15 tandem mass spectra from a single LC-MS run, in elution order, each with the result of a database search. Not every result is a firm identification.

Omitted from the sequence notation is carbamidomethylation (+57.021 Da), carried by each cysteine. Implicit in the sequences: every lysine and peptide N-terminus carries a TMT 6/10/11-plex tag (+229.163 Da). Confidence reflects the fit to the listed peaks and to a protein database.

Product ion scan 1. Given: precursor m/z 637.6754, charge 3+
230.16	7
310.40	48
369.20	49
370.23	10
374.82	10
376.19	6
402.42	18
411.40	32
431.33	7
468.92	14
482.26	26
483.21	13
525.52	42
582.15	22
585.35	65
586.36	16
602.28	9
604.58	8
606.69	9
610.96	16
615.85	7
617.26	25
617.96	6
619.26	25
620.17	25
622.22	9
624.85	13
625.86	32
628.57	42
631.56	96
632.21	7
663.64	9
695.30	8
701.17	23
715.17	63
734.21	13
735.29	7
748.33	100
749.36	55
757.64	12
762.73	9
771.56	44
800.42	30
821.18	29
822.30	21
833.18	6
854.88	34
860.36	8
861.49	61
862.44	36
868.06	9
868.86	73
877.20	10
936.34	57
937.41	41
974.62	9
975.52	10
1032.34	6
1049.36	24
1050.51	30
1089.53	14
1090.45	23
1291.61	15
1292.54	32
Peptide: NLGAYIIDSDHLGHR isolated at M+1
Est. probability: 0.99
Matched peaks: y5(2+) 310.40, y3 369.20, y3+i 370.23, b5(2+) 374.82, y7(2+) 411.40, b6(2+) 431.33, y8(2+) 468.92, y4 482.26, y9(2+) 525.52, y10(2+) 582.15, b4 585.35, b4+i 586.36, y5-NH3 602.28, y5 619.26, parent-H2O(3+) 631.56, y11(2+) 663.64, b11(2+) 715.17, y6 734.21, y6+i 735.29, b5 748.33, b5+i 749.36, b12(2+) 771.56, b6 861.49, b6+i 862.44, b14(2+) 868.86, y8 936.34, y8+i 937.41, b7 974.62, y9 1049.36, b8 1089.53, b10 1291.61

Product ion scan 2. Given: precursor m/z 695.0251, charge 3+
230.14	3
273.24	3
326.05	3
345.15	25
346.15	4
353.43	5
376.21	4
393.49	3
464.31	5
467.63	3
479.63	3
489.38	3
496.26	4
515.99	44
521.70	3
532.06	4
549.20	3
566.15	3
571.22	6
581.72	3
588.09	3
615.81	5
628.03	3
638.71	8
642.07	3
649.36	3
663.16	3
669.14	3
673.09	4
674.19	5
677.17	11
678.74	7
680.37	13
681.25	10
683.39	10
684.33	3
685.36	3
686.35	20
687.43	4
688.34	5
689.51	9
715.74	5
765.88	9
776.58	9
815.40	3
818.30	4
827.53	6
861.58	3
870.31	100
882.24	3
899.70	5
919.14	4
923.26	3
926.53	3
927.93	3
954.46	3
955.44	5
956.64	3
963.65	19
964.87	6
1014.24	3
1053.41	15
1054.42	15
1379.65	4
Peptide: N[Deamidated]GFRPLDMNLYTQQR
Est. probability: 0.98
Matched peaks: b1 345.15, b7(2+) 515.99, b3 549.20, b9(2+) 638.71, y5-H2O or a4 677.17, b10-NH3(2+) or b10-H2O(2+) 686.35, b4-NH3 688.34, b11(2+) 776.58, y14(2+) 870.31, y8 1053.41

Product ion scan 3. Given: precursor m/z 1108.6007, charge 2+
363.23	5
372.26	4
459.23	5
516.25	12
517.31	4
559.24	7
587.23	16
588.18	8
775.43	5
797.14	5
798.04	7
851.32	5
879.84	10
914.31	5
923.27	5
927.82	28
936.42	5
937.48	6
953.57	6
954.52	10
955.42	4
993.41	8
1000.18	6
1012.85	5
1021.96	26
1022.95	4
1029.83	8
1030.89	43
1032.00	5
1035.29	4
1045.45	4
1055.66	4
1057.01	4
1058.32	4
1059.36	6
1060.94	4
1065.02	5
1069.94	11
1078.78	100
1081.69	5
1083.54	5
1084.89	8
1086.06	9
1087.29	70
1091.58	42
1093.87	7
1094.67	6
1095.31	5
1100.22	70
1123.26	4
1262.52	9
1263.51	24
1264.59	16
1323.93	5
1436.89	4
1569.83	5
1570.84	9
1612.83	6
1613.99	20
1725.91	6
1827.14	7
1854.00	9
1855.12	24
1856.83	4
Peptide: AASGAPLRPATVLGTMEMGR isolated at M+1
Est. probability: 0.90
Matched peaks: y3 363.23, b2 372.26, b3 459.23, b4 516.25, b4+i 517.31, a5 559.24, b5 587.23, b5+i 588.18, b8-NH3 936.42, b8 953.57, y9 993.41, y12 1262.52

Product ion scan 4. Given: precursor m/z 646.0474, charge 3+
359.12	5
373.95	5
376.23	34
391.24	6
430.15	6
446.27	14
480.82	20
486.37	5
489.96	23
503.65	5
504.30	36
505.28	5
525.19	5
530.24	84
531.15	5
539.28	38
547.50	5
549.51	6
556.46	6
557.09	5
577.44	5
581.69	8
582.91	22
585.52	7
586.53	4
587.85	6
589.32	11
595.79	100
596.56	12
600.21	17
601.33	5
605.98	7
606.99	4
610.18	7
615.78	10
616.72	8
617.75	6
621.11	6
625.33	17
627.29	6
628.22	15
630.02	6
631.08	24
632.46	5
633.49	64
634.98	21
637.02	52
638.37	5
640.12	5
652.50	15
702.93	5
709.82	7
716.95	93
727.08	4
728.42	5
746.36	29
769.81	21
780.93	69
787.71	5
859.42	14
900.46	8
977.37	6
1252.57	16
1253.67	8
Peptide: NHPDVVSVILEQK
Est. probability: 0.99
Specificity: one end was not made by the enzyme
Matched peaks: y1 376.23, b6(2+) 446.27, b7-H2O(2+) 480.82, b7(2+) 489.96, y2 504.30, y2+i 505.28, b8-H2O(2+) 530.24, b8(2+) 539.28, b9(2+) 595.79, y3 633.49, b10(2+) 652.50, b11(2+) 716.95, y4 746.36, b12(2+) 780.93, y5 859.42

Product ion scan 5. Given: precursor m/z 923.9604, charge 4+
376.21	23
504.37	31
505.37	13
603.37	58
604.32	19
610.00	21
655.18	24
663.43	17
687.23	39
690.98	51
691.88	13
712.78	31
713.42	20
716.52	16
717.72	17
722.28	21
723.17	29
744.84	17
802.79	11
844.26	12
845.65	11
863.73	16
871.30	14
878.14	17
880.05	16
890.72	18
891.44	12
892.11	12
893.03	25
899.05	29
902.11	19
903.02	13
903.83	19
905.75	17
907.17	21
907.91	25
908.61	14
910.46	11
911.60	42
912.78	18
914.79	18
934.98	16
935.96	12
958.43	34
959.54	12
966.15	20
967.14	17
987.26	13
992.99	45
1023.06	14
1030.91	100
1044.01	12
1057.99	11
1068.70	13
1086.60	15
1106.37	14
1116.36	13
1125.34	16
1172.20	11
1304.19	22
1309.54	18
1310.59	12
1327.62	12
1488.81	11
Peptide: YM[Oxidation]NCGQTCIAPDYILCEASLQNQIVQK isolated at M+1
Est. probability: 0.90
Matched peaks: y1 376.21, y2 504.37, y2+i 505.37, y3 603.37, y3+i 604.32, b9(2+) 687.23, y4 716.52, b5 871.30, b13(2+) 910.46, y6 958.43, y6+i 959.54, y7 1086.60, b23(2+) 1488.81

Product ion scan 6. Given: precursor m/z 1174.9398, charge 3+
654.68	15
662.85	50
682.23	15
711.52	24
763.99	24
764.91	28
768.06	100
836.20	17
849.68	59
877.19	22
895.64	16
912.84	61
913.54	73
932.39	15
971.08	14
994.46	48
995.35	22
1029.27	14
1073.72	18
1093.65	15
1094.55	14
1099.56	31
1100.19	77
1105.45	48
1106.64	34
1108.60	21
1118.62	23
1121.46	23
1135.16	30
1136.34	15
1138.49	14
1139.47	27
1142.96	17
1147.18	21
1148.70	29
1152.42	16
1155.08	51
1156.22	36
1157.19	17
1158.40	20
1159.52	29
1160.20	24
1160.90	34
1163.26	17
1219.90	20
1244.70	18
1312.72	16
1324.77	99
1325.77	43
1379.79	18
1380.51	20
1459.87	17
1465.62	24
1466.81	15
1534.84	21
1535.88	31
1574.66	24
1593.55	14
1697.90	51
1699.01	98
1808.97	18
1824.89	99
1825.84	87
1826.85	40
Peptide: THTLQLANTDPLYPDFSTTANNICIDK isolated at M+1
Est. probability: 0.98
Matched peaks: b10(2+) 662.85, b4 682.23, b11(2+) 711.52, b12(2+) 768.06, b13(2+) 849.68, a6 895.64, y14(2+) 912.84, y15(2+) or b7 994.46, b16(2+) 1029.27, y17(2+) 1099.56, y7 1105.45, y7+i 1106.64, b8 1108.60, y8-NH3 1159.52, b10 1324.77, b10+i 1325.77, b23(2+) 1379.79, b24(2+) 1459.87, y11 1465.62, y11+i 1466.81, b12 1534.84, b13 1697.90, y14 1824.89, y14+i 1825.84

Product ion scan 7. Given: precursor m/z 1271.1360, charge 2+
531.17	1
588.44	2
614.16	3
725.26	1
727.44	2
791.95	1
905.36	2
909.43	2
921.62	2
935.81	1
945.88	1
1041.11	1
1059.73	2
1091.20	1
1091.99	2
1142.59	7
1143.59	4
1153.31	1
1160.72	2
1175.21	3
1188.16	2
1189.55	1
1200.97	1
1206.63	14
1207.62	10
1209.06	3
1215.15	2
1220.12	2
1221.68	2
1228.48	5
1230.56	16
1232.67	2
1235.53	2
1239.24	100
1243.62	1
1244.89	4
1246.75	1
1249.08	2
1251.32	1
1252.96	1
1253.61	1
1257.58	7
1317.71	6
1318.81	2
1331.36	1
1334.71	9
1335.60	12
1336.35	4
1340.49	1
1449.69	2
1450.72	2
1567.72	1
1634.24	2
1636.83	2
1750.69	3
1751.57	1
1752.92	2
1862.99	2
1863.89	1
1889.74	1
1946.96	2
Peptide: ETAM[Oxidation]INWDQPAEAIHN[Deamidated]WIR
Est. probability: 0.45
Close rivals: ETAM[Oxidation]INWDQPAEAIHNWIR isolated at M+1, probability 0.35
Matched peaks, taking the likeliest candidate: b8 1206.63, b9 1334.71, y11 1335.60, y12 1450.72, y14 1750.69, y14+i 1751.57

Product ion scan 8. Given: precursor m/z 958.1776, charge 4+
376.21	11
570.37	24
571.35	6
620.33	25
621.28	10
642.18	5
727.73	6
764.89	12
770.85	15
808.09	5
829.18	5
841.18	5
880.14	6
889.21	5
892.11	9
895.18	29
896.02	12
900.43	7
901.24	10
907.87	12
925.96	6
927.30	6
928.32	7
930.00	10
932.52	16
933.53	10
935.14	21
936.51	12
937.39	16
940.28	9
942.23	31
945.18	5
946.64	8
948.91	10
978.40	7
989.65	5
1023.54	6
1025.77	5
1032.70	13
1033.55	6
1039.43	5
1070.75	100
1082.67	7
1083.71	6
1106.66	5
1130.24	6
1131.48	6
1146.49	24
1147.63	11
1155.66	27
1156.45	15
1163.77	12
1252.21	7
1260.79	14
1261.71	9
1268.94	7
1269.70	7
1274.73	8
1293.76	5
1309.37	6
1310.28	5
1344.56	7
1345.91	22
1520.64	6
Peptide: EMMCFSDYPIPDHYPNYM[Oxidation]HNSQVLEYFR isolated at M+1
Est. probability: 0.45
Close rivals: EMM[Oxidation]CFSDYPIPDHYPNYMHNSQVLEYFR isolated at M+1, probability 0.15; EM[Oxidation]MCFSDYPIPDHYPNYMHNSQVLEYFR isolated at M+1, probability 0.15
Matched peaks, taking the likeliest candidate: b19(3+) 892.11, y14(2+) 907.87, b5 928.32, y7-H2O 936.51, y7-NH3 937.39, y8-H2O 1023.54, y9 1155.66, y18(2+) 1163.77, y10-H2O 1274.73

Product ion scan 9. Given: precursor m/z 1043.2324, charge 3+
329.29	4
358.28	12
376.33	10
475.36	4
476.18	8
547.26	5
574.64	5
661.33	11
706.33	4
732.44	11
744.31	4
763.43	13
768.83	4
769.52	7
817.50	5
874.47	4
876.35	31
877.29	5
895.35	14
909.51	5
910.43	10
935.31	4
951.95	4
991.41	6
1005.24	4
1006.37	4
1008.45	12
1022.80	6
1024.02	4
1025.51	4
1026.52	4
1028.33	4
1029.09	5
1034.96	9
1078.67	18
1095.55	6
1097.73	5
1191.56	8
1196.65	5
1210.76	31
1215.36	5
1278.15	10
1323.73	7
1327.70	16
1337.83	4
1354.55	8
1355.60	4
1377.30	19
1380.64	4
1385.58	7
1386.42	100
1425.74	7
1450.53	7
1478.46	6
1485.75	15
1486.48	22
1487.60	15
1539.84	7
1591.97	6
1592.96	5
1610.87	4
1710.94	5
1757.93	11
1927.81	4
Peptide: QPSSAYAAFNNRPPSTWLTAYVVK isolated at M+1
Est. probability: 0.90
Matched peaks: b1 or y1-H2O 358.28, y1 376.33, y2 475.36, b12(2+) 768.83, b13(2+) 817.50, y7 1022.80, y22-H2O(2+) 1327.70, b11 1380.64, y23(2+) 1385.58

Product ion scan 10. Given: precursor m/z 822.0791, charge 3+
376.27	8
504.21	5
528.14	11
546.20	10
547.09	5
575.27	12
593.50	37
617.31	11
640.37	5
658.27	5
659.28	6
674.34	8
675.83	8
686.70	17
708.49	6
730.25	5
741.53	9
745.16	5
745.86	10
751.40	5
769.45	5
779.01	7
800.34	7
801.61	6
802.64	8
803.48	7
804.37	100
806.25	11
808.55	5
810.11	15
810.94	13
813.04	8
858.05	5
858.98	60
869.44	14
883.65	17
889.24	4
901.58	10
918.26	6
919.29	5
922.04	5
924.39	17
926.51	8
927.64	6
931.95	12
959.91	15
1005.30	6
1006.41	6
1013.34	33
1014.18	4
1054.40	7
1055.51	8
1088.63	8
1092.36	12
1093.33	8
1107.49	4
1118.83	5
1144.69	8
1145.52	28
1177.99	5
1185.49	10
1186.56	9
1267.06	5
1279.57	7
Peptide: LVEGLQGQMWSSDWAEELR isolated at M+1
Est. probability: 0.90
Matched peaks: y4 546.20, y4+i 547.09, b9(2+) 593.50, y5 617.31, b10(2+) 686.70, b5 741.53, y12(2+) 769.45, b6 869.44, b14(2+) 924.39, b7 926.51, b7+i 927.64, b15(2+) 959.91, y8 1005.30, b8 1054.40, b17(2+) 1088.63, y9 1092.36, y9+i 1093.33, b18(2+) 1145.52, b9 1185.49

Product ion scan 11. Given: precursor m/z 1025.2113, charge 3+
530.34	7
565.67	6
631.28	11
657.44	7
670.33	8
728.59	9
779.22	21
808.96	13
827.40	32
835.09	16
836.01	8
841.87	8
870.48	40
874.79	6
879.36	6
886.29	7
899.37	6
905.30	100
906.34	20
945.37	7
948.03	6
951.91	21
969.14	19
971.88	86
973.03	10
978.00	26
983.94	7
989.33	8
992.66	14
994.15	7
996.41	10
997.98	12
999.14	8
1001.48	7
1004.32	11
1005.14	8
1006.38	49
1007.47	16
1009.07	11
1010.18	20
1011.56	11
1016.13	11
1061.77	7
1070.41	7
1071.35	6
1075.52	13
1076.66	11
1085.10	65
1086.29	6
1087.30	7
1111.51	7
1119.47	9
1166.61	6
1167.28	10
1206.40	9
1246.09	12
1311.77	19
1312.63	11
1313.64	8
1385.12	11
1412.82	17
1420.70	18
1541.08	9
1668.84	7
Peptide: TQATPVPLEFVQQAQSLTPQDYNLR
Est. probability: 0.99
Specificity: one end was not made by the enzyme
Matched peaks: b3 530.34, b4 631.28, b6 827.40, b13(2+) 835.09, b14(2+) 870.48, y7 905.30, y7+i 906.34, y16-H2O(2+) 945.37, b16-H2O(2+) 969.14, b16(2+) 978.00, y8-NH3 989.33, y8 1006.38, y8+i 1007.47, y18(2+) 1075.52, b18(2+) 1085.10, y9 1119.47, b9 1166.61, y10 1206.40, b21-H2O(2+) 1246.09, b11 1412.82, b13 1668.84

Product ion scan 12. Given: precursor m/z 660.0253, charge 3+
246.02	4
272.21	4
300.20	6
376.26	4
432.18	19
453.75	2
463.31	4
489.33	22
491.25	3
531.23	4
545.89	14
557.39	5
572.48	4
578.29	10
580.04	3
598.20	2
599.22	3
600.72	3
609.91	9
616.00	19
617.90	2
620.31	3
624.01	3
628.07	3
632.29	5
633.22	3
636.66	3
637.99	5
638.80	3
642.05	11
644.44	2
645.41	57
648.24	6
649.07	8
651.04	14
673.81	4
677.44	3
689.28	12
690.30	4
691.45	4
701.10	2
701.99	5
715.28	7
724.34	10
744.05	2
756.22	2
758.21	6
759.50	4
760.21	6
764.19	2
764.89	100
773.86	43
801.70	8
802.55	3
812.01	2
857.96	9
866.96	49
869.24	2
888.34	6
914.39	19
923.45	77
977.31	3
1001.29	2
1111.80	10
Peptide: ANYLSQALQAGTVWIN
Est. probability: 0.90
Specificity: one end was not made by the enzyme
Matched peaks: y2 246.02, y3 432.18, b7(2+) 489.33, y4 531.23, b8(2+) 545.89, b3 578.29, b9(2+) 609.91, y5 632.29, b10(2+) 645.41, y6 689.28, y6+i 690.30, b4 691.45, b12(2+) 724.34, b13-H2O(2+) 764.89, b13(2+) 773.86, b14-H2O(2+) 857.96, b14(2+) 866.96, b15-H2O(2+) 914.39, b15(2+) 923.45

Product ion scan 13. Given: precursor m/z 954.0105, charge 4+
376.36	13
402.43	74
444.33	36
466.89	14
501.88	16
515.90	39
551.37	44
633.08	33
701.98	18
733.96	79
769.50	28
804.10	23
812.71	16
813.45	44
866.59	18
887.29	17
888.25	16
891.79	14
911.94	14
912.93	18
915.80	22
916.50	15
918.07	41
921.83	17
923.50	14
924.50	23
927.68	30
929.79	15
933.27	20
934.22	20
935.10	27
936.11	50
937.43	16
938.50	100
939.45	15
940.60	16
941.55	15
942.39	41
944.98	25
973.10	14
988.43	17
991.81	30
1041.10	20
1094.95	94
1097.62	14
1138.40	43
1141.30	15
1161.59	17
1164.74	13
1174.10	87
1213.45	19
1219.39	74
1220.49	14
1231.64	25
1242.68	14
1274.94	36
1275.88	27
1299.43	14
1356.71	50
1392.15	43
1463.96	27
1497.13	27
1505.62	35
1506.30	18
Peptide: TKDQVAYSDASPFLVLSEASLEDLNSRLER isolated at M+1
Est. probability: 0.90
Close rivals: TKDQVAYSDASPFLVLSEASLEDLN[Deamidated]SRLER, probability 0.05
Matched peaks, taking the likeliest candidate: b3(2+) 402.43, y7(2+) 444.33, y8(2+) 501.88, b5(2+) 515.90, b6(2+) 551.37, b7(2+) 633.08, y12(2+) 701.98, b9(2+) 733.96, b10(2+) 769.50, y15(2+) 866.59, y7 887.29, y16(2+) 915.80, b13(2+) 935.10, b14(2+) 991.81, b15(2+) 1041.10, y19(2+) 1094.95, b16(2+) 1097.62, y20(2+) 1138.40, b17(2+) 1141.30, y29(3+) 1161.59, y21(2+) 1174.10, b29(3+) 1213.45, y23(2+) 1274.94, y25(2+) 1392.15, y27(2+) 1505.62

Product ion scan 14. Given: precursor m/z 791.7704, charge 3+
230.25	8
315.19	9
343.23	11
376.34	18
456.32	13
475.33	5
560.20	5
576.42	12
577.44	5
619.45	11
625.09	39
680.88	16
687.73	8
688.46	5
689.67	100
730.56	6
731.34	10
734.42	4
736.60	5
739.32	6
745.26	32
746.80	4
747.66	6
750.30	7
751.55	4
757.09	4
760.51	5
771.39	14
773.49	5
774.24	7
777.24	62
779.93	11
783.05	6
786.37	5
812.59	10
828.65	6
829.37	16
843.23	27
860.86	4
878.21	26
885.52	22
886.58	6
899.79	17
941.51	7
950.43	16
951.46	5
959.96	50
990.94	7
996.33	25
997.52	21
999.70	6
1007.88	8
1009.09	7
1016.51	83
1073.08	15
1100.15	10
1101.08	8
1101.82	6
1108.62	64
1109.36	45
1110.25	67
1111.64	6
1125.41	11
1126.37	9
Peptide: no peptide assigned

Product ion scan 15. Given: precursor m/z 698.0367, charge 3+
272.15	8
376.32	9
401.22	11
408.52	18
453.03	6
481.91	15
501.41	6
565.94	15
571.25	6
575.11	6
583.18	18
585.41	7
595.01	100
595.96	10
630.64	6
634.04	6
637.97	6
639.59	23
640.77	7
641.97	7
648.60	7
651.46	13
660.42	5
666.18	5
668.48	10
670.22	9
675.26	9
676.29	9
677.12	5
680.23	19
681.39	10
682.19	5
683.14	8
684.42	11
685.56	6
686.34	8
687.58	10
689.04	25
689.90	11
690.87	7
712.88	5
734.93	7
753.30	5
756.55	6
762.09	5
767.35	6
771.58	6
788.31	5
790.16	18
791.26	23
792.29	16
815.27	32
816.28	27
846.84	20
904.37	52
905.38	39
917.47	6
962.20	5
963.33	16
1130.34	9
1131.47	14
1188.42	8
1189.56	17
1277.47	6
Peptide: Q[Deamidated]GFIDLPEFPFGLEPR
Est. probability: 0.98
Matched peaks: y2 272.15, y3 401.22, y8(2+) 481.91, b8(2+) 565.94, y5 571.25, y10(2+) 595.01, b9(2+) 639.59, y11(2+) 651.46, b10(2+) 687.58, b12(2+) 790.16, b5 791.26, y7 815.27, b13(2+) 846.84, b6 904.37, y8 962.20, b8 1130.34, y10 1188.42, b9 1277.47

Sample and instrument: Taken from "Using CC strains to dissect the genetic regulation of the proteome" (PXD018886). The sample was prepared from Mus musculus. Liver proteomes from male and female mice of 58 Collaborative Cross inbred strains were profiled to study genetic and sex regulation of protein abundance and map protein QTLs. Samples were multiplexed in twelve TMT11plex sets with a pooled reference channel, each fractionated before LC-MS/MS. Recorded for this sample: material: liver; strain: Collaborative Cross inbred strains (mixed); mixed: 10 Collaborative Cross mice of both sexes plus pooled reference channel. Peptides were produced with trypsin as the protease. Measured on Orbitrap Fusion Lumos (CID). Fragment masses are of low resolution, good to about 0.5 m/z.